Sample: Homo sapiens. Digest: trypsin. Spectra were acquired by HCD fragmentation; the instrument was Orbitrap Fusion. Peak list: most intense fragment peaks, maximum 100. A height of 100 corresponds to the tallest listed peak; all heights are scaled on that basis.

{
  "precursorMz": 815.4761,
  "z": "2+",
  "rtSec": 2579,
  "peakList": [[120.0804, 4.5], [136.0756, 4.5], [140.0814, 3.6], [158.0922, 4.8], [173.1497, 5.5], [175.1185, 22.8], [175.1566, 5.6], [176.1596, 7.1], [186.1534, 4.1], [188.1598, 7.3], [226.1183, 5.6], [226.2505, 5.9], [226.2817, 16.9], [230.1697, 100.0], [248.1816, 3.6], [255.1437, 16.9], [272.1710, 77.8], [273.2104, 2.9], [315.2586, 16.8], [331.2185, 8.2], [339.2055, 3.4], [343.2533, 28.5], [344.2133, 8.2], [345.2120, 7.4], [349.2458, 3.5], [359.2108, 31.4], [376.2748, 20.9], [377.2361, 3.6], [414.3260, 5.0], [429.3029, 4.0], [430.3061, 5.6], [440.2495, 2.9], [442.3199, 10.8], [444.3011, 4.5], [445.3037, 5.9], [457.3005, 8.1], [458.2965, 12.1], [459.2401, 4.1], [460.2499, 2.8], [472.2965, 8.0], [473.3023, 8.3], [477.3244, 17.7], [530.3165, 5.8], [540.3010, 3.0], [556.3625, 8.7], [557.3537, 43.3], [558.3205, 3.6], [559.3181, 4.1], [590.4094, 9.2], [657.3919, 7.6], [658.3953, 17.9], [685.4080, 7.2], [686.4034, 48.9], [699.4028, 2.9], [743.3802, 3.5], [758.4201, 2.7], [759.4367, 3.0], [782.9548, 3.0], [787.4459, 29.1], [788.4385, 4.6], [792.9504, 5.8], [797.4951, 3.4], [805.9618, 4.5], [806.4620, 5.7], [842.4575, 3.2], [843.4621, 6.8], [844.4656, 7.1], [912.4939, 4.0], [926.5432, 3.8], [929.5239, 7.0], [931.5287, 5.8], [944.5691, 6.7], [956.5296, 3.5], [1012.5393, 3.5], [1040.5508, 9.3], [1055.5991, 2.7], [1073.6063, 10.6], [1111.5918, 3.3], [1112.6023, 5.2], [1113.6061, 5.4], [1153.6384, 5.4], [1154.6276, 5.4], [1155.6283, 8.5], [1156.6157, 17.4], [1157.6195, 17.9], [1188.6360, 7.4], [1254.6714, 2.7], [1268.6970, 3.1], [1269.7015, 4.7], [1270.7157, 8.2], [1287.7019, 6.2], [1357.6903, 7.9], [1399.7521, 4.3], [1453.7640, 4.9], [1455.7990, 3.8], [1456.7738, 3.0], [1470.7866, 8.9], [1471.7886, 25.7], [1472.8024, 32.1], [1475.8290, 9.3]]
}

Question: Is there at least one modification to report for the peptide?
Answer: Yes. On the peptide: a TMT 6/10/11-plex tag on the N-terminus and a TMT 6/10/11-plex tag on K10.

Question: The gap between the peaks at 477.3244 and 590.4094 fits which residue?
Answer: Here the gap is 113.0850, a match for leucine or isoleucine (L/I) with its residue mass of 113.0841.

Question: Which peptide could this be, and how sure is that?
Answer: [+229.1629]-LVDEEPQLTK[+229.1629] [high]

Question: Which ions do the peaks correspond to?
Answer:
376.2748	y1
477.3244	y2
590.4094	y3
944.5691	y6
1073.6063	y7
1188.6360	y8
1287.7019	y9
343.2533	b1
442.3199	b2
557.3537	b3
686.4034	b4
912.4939	b6
1040.5508	b7
1153.6384	b8
1254.6714	b9
797.4951	y5-H2O
926.5432	y6-H2O
1055.5991	y7-H2O
1269.7015	y9-H2O
315.2586	a1
414.3260	a2
658.3953	a4
806.4620	precursor-H2O++
339.2055	internal-PQL
440.2495	internal-PQLT
230.1697	tag ion

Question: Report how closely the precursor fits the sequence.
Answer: Compared with the calculated m/z (815.4768), the error amounts to -0.9 ppm.